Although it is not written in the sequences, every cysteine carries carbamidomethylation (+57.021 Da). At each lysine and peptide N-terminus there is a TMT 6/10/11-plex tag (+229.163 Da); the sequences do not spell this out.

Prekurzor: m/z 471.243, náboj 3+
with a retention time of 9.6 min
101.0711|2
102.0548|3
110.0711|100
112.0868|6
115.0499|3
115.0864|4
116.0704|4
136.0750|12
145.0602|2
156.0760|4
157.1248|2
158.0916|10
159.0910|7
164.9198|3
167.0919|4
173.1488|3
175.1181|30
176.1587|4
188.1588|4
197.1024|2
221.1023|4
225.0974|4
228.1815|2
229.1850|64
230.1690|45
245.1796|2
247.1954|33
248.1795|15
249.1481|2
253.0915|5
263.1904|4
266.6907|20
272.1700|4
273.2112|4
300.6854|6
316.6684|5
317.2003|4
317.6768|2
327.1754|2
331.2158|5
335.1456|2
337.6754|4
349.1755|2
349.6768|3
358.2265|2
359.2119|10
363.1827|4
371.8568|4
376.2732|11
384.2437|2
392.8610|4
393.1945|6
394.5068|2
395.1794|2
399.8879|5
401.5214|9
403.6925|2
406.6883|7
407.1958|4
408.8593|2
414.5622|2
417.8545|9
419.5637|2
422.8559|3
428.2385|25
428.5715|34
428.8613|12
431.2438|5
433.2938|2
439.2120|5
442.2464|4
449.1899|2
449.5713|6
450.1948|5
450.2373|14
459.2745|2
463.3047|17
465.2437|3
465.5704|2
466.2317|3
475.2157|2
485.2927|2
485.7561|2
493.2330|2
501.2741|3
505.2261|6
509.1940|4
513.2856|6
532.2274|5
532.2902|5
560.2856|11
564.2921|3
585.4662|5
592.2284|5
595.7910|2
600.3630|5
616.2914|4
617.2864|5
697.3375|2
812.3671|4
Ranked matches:
1. SNEHDHSK: 0.90
Modifications: only the fixed ones; Intensity explained: 31%; Bond coverage: 7 of 7; Residues whose order the peaks leave open: none
Peak identities: imm. E (102.0548) | imm. H (110.0711) | whole tag (230.1690) | y3++ (300.6854) | b1 (317.2003) | b4++ (349.1755) | y1 (376.2732) | b5++ (406.6883) | b2 (431.2438) | y2 (463.3047) | prec-H2O+++ (465.2437) | prec-NH3+++ (465.5704) | b6++ (475.2157) | a3 (532.2902) | b3 (560.2856) | y3 (600.3630) | b4 (697.3375) | b5 (812.3671)

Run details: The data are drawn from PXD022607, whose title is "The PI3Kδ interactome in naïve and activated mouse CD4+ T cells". Species of origin: Mus musculus. Digestion was done with trypsin. Instrument: Q Exactive Plus, HCD.